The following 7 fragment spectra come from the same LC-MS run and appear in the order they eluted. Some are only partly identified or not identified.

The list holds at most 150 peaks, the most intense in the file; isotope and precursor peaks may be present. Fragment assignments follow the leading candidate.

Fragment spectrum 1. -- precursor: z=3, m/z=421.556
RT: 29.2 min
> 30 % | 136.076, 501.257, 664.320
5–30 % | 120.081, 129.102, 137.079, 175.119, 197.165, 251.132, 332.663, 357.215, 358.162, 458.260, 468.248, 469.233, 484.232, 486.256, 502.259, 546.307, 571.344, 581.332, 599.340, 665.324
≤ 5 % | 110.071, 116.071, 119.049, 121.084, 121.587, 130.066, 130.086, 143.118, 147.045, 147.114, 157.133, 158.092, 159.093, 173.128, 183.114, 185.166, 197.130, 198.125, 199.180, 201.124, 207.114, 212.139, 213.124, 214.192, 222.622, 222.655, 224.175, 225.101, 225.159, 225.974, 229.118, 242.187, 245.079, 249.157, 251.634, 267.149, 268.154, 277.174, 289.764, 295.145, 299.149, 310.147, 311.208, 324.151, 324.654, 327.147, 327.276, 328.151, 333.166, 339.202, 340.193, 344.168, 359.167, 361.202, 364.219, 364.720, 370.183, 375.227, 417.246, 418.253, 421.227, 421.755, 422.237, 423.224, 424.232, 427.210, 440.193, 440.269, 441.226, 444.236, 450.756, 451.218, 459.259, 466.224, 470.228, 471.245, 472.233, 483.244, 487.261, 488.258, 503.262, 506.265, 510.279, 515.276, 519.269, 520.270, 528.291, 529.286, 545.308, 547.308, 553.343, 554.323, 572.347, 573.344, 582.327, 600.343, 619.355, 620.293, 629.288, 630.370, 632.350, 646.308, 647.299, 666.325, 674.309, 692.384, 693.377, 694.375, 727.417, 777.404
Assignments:
- Y immonium, 136.076
- Y immonium iso1, 137.079
- y1-NH3, 158.092
- y1, 175.119
- int. LD-CO, 201.124
- a2, 214.192
- y3^2, 222.622
- b2-H2O, 224.175
- b2-NH3, 225.159
- int. LD, 229.118
- b2, 242.187
- int. DE, 245.079
- y4^2, 251.132
- y4^2 iso1, 251.634
- y5-NH3^2, 324.151
- y5-NH3^2 iso1, 324.654
- int. GT[Dehydrated]W, 327.147
- y5^2, 332.663
- y5^2 iso1, 333.166
- b3-H2O, 339.202
- y2-NH3, 344.168
- b3, 357.215
- int. LDE, 358.162
- int. LDE iso1, 359.167
- y2, 361.202
- y3-NH3, 427.210
- y3, 444.236
- a4, 458.260
- a4 iso1, 459.259
- b4-H2O, 468.248
- b4-NH3, 469.233
- int. LDEL, 471.245
- y4-H2O, 483.244
- y4-NH3, 484.232
- b4, 486.256
- b4 iso1, 487.261
- y4, 501.257
- y4 iso1, 502.259
- y4 iso2, 503.262
- a5, 571.344
- a5 iso1, 572.347
- b5-H2O, 581.332
- b5, 599.340
- b5 iso1, 600.343
- y5-H2O, 646.308
- y5-NH3, 647.299
- y5, 664.320
- y5 iso1, 665.324
- y5 iso2, 666.325
- y6, 777.404
Call: KLDELYGT[Dehydrated]WR (0.90)
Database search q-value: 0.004
Measured neutral mass: 1261.646 Da

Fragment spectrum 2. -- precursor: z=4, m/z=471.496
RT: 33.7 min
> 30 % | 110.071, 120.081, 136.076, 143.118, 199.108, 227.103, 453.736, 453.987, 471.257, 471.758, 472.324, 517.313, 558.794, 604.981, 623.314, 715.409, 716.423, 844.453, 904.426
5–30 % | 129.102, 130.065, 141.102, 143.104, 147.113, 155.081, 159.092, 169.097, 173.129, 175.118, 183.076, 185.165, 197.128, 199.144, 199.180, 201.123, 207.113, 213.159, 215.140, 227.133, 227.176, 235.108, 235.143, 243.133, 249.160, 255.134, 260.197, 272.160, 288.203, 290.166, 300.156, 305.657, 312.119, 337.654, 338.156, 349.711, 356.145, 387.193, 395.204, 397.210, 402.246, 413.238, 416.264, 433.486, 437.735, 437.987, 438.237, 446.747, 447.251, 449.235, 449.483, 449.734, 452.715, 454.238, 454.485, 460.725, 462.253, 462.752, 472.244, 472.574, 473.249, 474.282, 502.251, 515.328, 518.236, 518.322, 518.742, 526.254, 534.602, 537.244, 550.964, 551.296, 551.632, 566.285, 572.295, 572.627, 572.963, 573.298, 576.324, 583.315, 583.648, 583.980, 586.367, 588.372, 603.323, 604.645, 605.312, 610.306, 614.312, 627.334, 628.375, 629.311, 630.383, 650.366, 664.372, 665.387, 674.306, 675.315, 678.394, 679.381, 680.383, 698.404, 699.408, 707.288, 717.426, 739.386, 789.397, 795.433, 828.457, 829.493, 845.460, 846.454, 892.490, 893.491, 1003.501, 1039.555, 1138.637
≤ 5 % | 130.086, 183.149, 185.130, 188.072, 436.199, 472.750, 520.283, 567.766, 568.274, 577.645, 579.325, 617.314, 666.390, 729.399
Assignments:
- H immonium, 110.071
- F immonium, 120.081
- a2, 141.102
- b2, 169.097
- y1, 175.118
- y5-CH4SO^2, 305.657
- y5^2, 337.654
- y5^2 iso1, 338.156
- y6^2, 387.193
- y3, 436.199
- y15^4, 453.736
- y15^4 iso1, 453.987
- y15^4 iso2, 454.238
- y15^4 iso3, 454.485
- y7^2, 460.725
- y4-CH4SO, 473.249
- y8^2, 518.236
- y8^2 iso1, 518.742
- y13^3, 534.602
- y4, 537.244
- y9^2, 567.766
- y9^2 iso1, 568.274
- y14^3, 572.295
- y14^3 iso1, 572.627
- y14^3 iso2, 572.963
- y14^3 iso3, 573.298
- y15^3, 604.645
- y15^3 iso1, 604.981
- y15^3 iso2, 605.312
- y5-CH4SO, 610.306
- y10^2, 617.314
- b6, 650.366
- y5, 674.306
- y5 iso1, 675.315
Call: APIRPDVVN[Deamidated]FVHTNM[Oxidation]R (0.80)
Measured neutral mass: 1881.955 Da

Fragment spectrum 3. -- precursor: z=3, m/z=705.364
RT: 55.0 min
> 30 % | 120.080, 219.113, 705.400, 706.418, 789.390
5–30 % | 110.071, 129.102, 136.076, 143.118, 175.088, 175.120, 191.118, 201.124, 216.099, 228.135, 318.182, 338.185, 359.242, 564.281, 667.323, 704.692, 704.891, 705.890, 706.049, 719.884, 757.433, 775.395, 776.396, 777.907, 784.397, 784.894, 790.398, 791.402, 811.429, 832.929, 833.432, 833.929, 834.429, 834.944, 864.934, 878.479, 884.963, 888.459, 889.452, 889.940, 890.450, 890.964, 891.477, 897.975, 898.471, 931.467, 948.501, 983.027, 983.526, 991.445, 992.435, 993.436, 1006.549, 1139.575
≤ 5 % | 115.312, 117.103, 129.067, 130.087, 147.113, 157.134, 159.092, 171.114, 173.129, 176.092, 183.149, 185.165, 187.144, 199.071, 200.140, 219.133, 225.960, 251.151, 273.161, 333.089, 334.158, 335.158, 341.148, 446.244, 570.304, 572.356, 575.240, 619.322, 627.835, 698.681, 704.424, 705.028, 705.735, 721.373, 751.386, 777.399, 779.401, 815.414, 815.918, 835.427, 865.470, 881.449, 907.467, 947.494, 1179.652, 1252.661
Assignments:
- H immonium, 110.071
- F immonium, 120.080
- Y immonium, 136.076
- int. AV-CO, 143.118
- int. AV, 171.114
- y1, 175.120
- a2, 191.118
- int. VQ-CO, 200.140
- b2, 219.113
- int. VQ, 228.135
- b3, 318.182
- y2, 338.185
- b4, 446.244
- y4, 564.281
- y12^2, 719.884
- y13-H2O^2, 775.395
- y13^2, 784.397
- y13^2 iso1, 784.894
- y6, 789.390
- y6 iso1, 790.398
- y6 iso2, 791.402
- y14^2, 833.929
- y14^2 iso1, 834.429
- y7, 888.459
- y15-NH3^2, 889.452
- y15^2, 897.975
- y15^2 iso1, 898.471
- y16^2, 947.494
- y17^2, 983.027
- y17^2 iso1, 983.526
- y9, 1139.575
- y10, 1252.661
Call: FAVQVESVLNHVPQPEYR isolated at M+2 (0.85)
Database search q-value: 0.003
Measured neutral mass: 2113.070 Da (M+2 peak)

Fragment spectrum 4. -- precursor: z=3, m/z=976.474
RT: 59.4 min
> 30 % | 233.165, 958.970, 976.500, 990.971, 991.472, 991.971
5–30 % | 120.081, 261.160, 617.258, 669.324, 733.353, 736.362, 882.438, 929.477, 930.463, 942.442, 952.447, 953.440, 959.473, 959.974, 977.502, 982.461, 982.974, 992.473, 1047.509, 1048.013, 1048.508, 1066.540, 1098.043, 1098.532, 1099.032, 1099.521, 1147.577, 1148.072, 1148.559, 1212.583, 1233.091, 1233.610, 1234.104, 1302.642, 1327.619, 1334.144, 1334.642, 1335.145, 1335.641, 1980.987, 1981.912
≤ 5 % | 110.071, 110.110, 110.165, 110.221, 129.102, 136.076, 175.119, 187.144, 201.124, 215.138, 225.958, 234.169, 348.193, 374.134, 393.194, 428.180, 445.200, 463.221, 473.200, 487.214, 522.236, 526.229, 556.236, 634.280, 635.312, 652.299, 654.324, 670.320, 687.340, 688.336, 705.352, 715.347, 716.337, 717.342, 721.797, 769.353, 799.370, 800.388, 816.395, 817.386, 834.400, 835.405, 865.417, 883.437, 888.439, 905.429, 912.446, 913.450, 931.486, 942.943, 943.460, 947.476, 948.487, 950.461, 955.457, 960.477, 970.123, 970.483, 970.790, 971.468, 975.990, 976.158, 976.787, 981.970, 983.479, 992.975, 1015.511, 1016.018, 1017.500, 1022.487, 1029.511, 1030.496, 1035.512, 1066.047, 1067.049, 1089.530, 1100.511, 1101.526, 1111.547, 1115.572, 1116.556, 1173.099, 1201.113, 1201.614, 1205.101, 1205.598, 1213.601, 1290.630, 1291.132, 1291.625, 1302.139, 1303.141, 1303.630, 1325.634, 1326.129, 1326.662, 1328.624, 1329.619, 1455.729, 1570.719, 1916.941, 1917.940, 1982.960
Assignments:
- F immonium, 120.081
- y1, 175.119
- int. TI-CO, 187.144
- int. LS, 201.124
- int. TI, 215.138
- a2, 233.165
- a2 iso1, 234.169
- b2, 261.160
- b3, 348.193
- int. SN[Deamidated]GN, 374.134
- y3, 393.194
- b4-H2O, 445.200
- b4, 463.221
- int. QDKD, 487.214
- y4, 522.236
- int. PGQQD, 526.229
- b6-NH3, 617.258
- b6, 634.280
- y5, 635.312
- int. PGQQDK, 654.324
- b7-H2O, 715.347
- b7-NH3, 716.337
- b7-NH3 iso1, 717.342
- b7, 733.353
- y6, 736.362
- b8-H2O, 816.395
- b8-NH3, 817.386
- b8, 834.400
- b8 iso1, 835.405
- y7, 865.417
- y8-CH4SO, 888.439
- y15-NH3^2, 905.429
- b9-H2O, 929.477
- b9-NH3, 930.463
- y16^2, 942.442
- y16^2 iso1, 942.943
- b9, 947.476
- b9 iso1, 948.487
- y8, 952.447
- y17-CH4SO^2, 958.970
- y17-CH4SO^2 iso1, 959.473
- y17-CH4SO^2 iso2, 959.974
- y17-CH4SO^2 iso3, 960.477
- precursor-H2O^3, 970.483
- precursor-NH3^3, 970.790
- y17-H2O^2, 981.970
- y17-NH3^2, 982.461
- y17^2, 990.971
- y17^2 iso1, 991.472
- y17^2 iso2, 991.971
- y17^2 iso3, 992.473
- y18-CH4SO^2, 1015.511
- y18-CH4SO^2 iso1, 1016.018
- y9-CH4SO, 1035.512
- y18^2, 1047.509
- y18^2 iso1, 1048.013
- y18^2 iso2, 1048.508
- y19-NH3^2, 1089.530
- y19^2, 1098.043
- y20-CH4SO^2, 1115.572
- y20^2, 1147.577
- y20^2 iso1, 1148.072
- y22-CH4SO^2, 1201.113
- y22-CH4SO^2 iso1, 1201.614
- y10, 1212.583
- y22^2, 1233.091
- y23^2, 1290.630
- y23^2 iso1, 1291.132
- y23^2 iso2, 1291.625
- y24-CH4SO^2, 1302.139
- y24-CH4SO^2 iso1, 1302.642
- y24-CH4SO^2 iso2, 1303.141
- y24-NH3^2, 1325.634
- y24-NH3^2 iso1, 1326.129
- y11, 1327.619
- y11 iso1, 1328.624
- y11 iso2, 1329.619
- y24^2, 1334.144
- y24^2 iso1, 1334.642
- y24^2 iso2, 1335.145
- y24^2 iso3, 1335.641
- y12, 1455.729
- y13, 1570.719
- y17-CH4SO, 1916.941
- y17-CH4SO iso1, 1917.940
Call: FLSN[Deamidated]GNVTIPGQQDKDLFSETLEAM[Oxidation]R (0.98)
Measured neutral mass: 2926.400 Da

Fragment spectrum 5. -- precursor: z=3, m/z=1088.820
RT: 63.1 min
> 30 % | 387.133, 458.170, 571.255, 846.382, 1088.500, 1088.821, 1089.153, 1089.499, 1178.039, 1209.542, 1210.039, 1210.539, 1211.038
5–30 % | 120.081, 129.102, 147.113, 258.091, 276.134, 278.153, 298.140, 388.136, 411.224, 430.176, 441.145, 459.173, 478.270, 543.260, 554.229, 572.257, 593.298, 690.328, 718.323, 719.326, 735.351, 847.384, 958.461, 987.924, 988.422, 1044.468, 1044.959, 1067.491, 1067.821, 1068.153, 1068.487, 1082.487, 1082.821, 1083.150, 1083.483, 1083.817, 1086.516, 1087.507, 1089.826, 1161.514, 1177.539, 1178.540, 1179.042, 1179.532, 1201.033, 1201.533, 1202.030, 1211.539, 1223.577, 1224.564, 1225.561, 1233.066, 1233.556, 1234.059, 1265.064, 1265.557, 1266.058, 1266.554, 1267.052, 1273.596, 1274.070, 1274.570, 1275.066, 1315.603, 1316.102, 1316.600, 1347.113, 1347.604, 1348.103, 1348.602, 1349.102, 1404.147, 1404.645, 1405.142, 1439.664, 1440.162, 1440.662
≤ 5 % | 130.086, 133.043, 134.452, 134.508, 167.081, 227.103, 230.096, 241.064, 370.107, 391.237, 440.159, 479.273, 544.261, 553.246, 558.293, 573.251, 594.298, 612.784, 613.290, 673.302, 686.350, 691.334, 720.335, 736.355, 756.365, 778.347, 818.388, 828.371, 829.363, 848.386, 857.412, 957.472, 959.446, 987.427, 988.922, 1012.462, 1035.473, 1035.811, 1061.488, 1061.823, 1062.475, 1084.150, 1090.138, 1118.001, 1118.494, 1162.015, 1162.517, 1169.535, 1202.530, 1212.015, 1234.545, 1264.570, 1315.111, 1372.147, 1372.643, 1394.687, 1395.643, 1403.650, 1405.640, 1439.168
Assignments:
- F immonium, 120.081
- y1-H2O, 129.102
- y1-NH3, 130.086
- a1, 133.043
- y1, 147.113
- int. PE, 227.103
- a2, 230.096
- b2, 258.091
- int. FQ, 276.134
- y2, 278.153
- int. PEA, 298.140
- b3, 387.133
- b3 iso1, 388.136
- y3, 391.237
- int. PEAL, 411.224
- a4, 430.176
- b4-H2O, 440.159
- b4, 458.170
- b4 iso1, 459.173
- y4, 478.270
- y4 iso1, 479.273
- a5, 543.260
- a5 iso1, 544.261
- b5-H2O, 553.246
- int. PEALF, 558.293
- b5, 571.255
- b5 iso1, 572.257
- y5, 593.298
- y5 iso1, 594.298
- y10^2, 612.784
- y10^2 iso1, 613.290
- int. PEALFQ, 686.350
- a6, 690.328
- a6 iso1, 691.334
- b6, 718.323
- b6 iso1, 719.326
- b6 iso2, 720.335
- y6, 756.365
- a7, 818.388
- b7-H2O, 828.371
- b7-NH3, 829.363
- b7, 846.382
- b7 iso1, 847.384
- b7 iso2, 848.386
- y7, 857.412
- y8, 958.461
- y17^2, 987.924
- y17^2 iso1, 988.422
- y17^2 iso2, 988.922
- b9-H2O, 1012.462
- y18-H2O^2, 1035.473
- y18^2, 1044.468
- precursor-CH4SO^3, 1067.491
- precursor-CH4SO^3 iso1, 1067.821
- precursor-CH4SO^3 iso2, 1068.153
- precursor-CH4SO^3 iso3, 1068.487
- precursor-H2O^3, 1082.821
- precursor-H2O^3 iso1, 1083.150
- precursor-H2O^3 iso2, 1083.483
- precursor-H2O^3 iso3, 1083.817
- precursor^3, 1088.821
- precursor^3 iso1, 1089.153
- y19^2, 1118.001
- y19^2 iso1, 1118.494
- y20^2, 1161.514
- y20^2 iso1, 1162.015
- y20^2 iso2, 1162.517
- b10, 1177.539
- y21-CH4SO^2, 1178.039
- y21-CH4SO^2 iso1, 1178.540
- y21-CH4SO^2 iso2, 1179.042
- y21-H2O^2, 1201.033
- y21-H2O^2 iso1, 1201.533
- y21-H2O^2 iso2, 1202.030
- y21-H2O^2 iso3, 1202.530
- y21^2, 1210.039
- y21^2 iso1, 1210.539
- y21^2 iso2, 1211.038
- y21^2 iso3, 1211.539
- y10, 1224.564
- y10 iso1, 1225.561
- y22-H2O^2, 1265.064
- y22-H2O^2 iso1, 1265.557
- y22-H2O^2 iso2, 1266.058
- y22-H2O^2 iso3, 1266.554
- b11-NH3, 1273.596
- y22^2, 1274.070
- y22^2 iso1, 1274.570
- y22^2 iso2, 1275.066
- y23-CH4SO^2, 1315.603
- y23-CH4SO^2 iso1, 1316.102
- y23-CH4SO^2 iso2, 1316.600
- y23^2, 1347.604
- y23^2 iso1, 1348.103
- y23^2 iso2, 1348.602
- y23^2 iso3, 1349.102
- y24-CH4SO^2, 1372.147
- y24-CH4SO^2 iso1, 1372.643
- y12, 1394.687
- y24-NH3^2, 1395.643
- y24^2, 1404.147
- y24^2 iso1, 1404.645
- y24^2 iso2, 1405.142
- y24^2 iso3, 1405.640
- y25^2, 1439.664
- y25^2 iso1, 1440.162
- y25^2 iso2, 1440.662
Call: C[Carbamidomethyl]PEALFQPSFLGM[Oxidation]ESC[Carbamidomethyl]GIHETTYN[Deamidated]SIMK (0.99)
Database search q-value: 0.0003
Measured neutral mass: 3263.438 Da

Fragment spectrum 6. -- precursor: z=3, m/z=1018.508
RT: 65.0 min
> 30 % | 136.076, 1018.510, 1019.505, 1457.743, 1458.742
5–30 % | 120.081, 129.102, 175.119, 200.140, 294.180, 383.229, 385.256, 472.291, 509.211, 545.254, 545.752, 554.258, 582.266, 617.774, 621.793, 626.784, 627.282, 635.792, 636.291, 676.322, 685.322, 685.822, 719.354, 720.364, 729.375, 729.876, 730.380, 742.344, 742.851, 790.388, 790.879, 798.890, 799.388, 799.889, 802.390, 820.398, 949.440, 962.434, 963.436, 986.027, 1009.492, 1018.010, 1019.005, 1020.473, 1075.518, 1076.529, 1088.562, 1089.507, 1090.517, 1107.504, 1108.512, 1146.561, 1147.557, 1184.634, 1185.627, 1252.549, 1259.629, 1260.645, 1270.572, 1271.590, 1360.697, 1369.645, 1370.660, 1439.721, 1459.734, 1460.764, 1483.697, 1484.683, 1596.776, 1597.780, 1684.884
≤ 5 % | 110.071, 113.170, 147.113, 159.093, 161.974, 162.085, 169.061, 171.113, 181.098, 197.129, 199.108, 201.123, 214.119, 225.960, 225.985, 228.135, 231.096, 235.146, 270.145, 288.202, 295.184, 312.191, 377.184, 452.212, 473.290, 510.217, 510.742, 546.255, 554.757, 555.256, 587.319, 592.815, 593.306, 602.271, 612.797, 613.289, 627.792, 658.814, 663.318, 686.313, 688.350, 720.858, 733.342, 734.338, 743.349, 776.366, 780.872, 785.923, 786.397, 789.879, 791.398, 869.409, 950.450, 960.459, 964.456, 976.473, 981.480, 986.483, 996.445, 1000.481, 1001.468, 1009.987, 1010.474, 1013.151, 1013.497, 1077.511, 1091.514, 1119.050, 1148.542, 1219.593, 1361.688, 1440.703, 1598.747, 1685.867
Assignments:
- H immonium, 110.071
- Y immonium, 136.076
- b2-H2O, 169.061
- int. PT-CO, 171.113
- y1, 175.119
- int. PT-H2O, 181.098
- int. PT, 199.108
- int. VN, 214.119
- y4-NH3^2, 228.135
- int. TE, 231.096
- y2, 288.202
- int. PLT-H2O, 294.180
- int. PLT-H2O iso1, 295.184
- int. PLT, 312.191
- int. YVN, 377.184
- int. PTIA, 383.229
- y3, 385.256
- y4, 472.291
- b4, 509.211
- b4 iso1, 510.217
- b9^2, 510.742
- b10-H2O^2, 545.254
- b10-H2O^2 iso1, 545.752
- b10-H2O^2 iso2, 546.255
- b10^2, 554.258
- b10^2 iso1, 554.757
- b10^2 iso2, 555.256
- y5, 587.319
- b11-H2O^2, 626.784
- b11-H2O^2 iso1, 627.282
- b11^2, 635.792
- b11^2 iso1, 636.291
- b12-H2O^2, 676.322
- b12^2, 685.322
- b12^2 iso1, 685.822
- y6, 688.350
- b6, 719.354
- y13^2, 729.375
- y13^2 iso1, 729.876
- y13^2 iso2, 730.380
- b13-H2O^2, 733.342
- b13^2, 742.344
- b13^2 iso1, 742.851
- b13^2 iso2, 743.349
- y14^2, 785.923
- b14-H2O^2, 789.879
- b14-NH3^2, 790.388
- b14^2, 798.890
- b14^2 iso1, 799.388
- b14^2 iso2, 799.889
- y7, 802.390
- b7, 820.398
- b8, 949.440
- b8 iso1, 950.450
- y8, 962.434
- y8 iso1, 963.436
- b18-NH3^2, 981.480
- precursor^3, 1018.510
- b9, 1020.473
- y9, 1075.518
- y9 iso1, 1076.529
- b10-H2O, 1089.507
- b10-H2O iso1, 1090.517
- b10-H2O iso2, 1091.514
- b10, 1107.504
- b10 iso1, 1108.512
- y10, 1146.561
- y10 iso1, 1147.557
- b11-H2O, 1252.549
- y11, 1259.629
- b11, 1270.572
- y12, 1360.697
- b12, 1369.645
- y13-H2O, 1439.721
- y13-NH3, 1440.703
- y13, 1457.743
- y13 iso1, 1458.742
- y13 iso2, 1459.734
- b13, 1483.697
- b14, 1596.776
- b14 iso1, 1597.780
- y15, 1684.884
Call: ADH[Carbamidomethyl]QPLTEASYVNIPTIALC[Carbamidomethyl]NTDSPLR (0.45); [Carbamidomethyl]-ADHQPLTEASYVNIPTIALC[Carbamidomethyl]NTDSPLR (0.15); AD[Carbamidomethyl]HQPLTEASYVNIPTIALC[Carbamidomethyl]NTDSPLR (0.05)
Measured neutral mass: 3052.502 Da

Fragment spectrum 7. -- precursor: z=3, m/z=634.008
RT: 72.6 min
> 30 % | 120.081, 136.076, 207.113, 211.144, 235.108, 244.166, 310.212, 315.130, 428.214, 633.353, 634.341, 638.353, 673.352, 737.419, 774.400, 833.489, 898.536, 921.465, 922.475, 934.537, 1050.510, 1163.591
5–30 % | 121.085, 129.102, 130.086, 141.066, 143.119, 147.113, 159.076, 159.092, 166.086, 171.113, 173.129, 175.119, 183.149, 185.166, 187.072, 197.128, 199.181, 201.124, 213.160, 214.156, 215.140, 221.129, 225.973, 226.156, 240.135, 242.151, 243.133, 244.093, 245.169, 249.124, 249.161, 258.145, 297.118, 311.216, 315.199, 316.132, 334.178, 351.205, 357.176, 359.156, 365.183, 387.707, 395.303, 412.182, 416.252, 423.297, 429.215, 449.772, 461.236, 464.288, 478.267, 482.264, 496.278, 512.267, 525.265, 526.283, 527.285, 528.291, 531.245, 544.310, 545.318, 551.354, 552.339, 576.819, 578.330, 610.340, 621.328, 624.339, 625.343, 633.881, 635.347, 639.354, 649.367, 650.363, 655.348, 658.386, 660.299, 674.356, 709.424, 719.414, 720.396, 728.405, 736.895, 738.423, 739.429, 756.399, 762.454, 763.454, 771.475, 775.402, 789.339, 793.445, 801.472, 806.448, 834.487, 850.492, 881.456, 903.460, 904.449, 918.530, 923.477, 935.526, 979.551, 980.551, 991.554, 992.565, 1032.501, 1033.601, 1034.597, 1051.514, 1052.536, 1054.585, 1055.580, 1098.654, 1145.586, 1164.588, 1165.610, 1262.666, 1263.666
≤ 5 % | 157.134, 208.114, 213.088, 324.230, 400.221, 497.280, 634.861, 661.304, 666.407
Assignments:
- F immonium, 120.081
- F immonium iso1, 121.085
- y1-H2O, 129.102
- y1-NH3, 130.086
- y1, 147.113
- a2, 159.076
- int. LP-CO, 183.149
- int. LV-CO, 185.166
- b2, 187.072
- int. LP, 211.144
- int. LV, 213.160
- int. QL-CO, 214.156
- int. IE-CO, 215.140
- int. FT-CO, 221.129
- y2-H2O, 226.156
- int. QL, 242.151
- int. IE, 243.133
- int. N[Deamidated]Q, 244.093
- y2, 244.166
- y2 iso1, 245.169
- int. FT, 249.124
- b3-H2O, 297.118
- int. PLV, 310.212
- int. PLV iso1, 311.216
- b3, 315.130
- y3, 315.199
- b3 iso1, 316.132
- int. LPL, 324.230
- int. N[Deamidated]QL, 357.176
- int. TEQ, 359.156
- y7^2, 387.707
- a4, 400.221
- y4, 416.252
- int. LPLV, 423.297
- b4, 428.214
- b4 iso1, 429.215
- y8^2, 461.236
- b5, 525.265
- y5-NH3, 527.285
- y5, 544.310
- y5 iso1, 545.318
- int. PLVIE, 552.339
- b6-NH3, 621.328
- b6, 638.353
- b6 iso1, 639.354
- y6-H2O, 655.348
- y6, 673.352
- y6 iso1, 674.356
- a7, 709.424
- b7-H2O, 719.414
- b7-NH3, 720.396
- y13^2, 736.895
- b7, 737.419
- b7 iso1, 738.423
- b7 iso2, 739.429
- y7, 774.400
- y7 iso1, 775.402
- y14^2, 793.445
- y8-H2O, 903.460
- y8-NH3, 904.449
- y8, 921.465
- y8 iso1, 922.475
- y8 iso2, 923.477
- b9, 979.551
- b9 iso1, 980.551
- y9-H2O, 1032.501
- y9, 1050.510
- y9 iso1, 1051.514
- y10-H2O, 1145.586
- y10, 1163.591
- y10 iso1, 1164.588
- y11, 1262.666
- y11 iso1, 1263.666
Call: AN[Deamidated]QLPLVIEFTEQTAPK (0.98)
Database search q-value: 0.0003
Measured neutral mass: 1899.002 Da

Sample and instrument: Sampled organism(s): Scophthalmus maximus. Sample conditions: material: liver lipid droplets; time: 48 hours post-injection; treatment: PBS injection (control). Digest: trypsin. Mass spectrometer Q Exactive HF, fragmentation HCD.